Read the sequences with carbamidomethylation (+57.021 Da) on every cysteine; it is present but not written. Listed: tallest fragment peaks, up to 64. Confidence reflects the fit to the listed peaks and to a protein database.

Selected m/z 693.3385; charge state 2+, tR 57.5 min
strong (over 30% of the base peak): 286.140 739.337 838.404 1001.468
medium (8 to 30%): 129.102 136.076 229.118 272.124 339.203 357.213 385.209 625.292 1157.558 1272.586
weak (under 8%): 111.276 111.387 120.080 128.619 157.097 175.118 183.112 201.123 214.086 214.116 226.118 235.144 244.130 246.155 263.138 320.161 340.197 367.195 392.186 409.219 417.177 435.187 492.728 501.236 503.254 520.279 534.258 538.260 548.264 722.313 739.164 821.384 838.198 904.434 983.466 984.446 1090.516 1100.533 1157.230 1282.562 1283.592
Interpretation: IDGVYVNSEYAR
Chance of being right: 0.99
Calculated mass: 1384.6623 Da; Precursor error: +0.1 ppm; Cleavages seen: 11 of 11; Neutral mass: 1384.662 Da
Assignments:
129.102: internal GV-CO
136.076: imm(Y)
157.097: internal GV
175.118: y1+
201.123: a2+
214.116: internal VN
229.118: b2+
235.144: internal VY-CO
246.155: y2+
263.138: internal VY
272.124: internal DGV
286.140: b3+
320.161: internal GVY
357.213: a4+
367.195: b4-H2O+
385.209: b4+
409.219: y3+
435.187: internal DGVY
492.728: y8-NH3++
501.236: y8++
538.260: y4+
625.292: y5+
722.313: y6-NH3+
739.337: y6+
821.384: y7-NH3+
838.404: y7+
983.466: y8-H2O+
984.446: y8-NH3+
1001.468: y8+
1100.533: y9+
1157.558: y10+
1272.586: y11+

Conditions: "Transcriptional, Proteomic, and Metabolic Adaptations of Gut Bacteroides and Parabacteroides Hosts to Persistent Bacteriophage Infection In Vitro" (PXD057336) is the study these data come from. For digestion, trypsin was used. MS/MS on Orbitrap Exploris 480, fragmentation by HCD.